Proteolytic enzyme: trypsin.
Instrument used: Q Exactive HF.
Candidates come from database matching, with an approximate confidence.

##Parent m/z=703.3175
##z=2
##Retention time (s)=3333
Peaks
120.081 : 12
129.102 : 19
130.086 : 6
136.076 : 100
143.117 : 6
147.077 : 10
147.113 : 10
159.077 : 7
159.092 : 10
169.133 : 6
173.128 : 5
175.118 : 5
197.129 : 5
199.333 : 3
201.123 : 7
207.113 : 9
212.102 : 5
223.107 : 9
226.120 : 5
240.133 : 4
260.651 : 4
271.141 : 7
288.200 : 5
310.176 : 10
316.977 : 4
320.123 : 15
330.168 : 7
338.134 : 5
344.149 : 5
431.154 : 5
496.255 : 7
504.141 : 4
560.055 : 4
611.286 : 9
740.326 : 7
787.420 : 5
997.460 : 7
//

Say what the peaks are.
| m/z | ion |
|---|---|
| 147.113 | y1 |
| 310.176 | y2 |
| 496.255 | y3 |
| 611.286 | y4 |
| 740.326 | y5 |
| 997.460 | y8 |
| 338.134 | b3 |
| 129.102 | y1-18 |
| 130.086 | y1-17 |
| 320.123 | b3-18 |
| 147.077 | a2 |
| 159.077 | AS internal |
| 431.154 | EDW internal |
| 136.076 | imm Y |
| 159.092 | imm W |

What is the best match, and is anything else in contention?
SSYASAVEDWYK, probability 99%

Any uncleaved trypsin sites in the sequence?
There are none.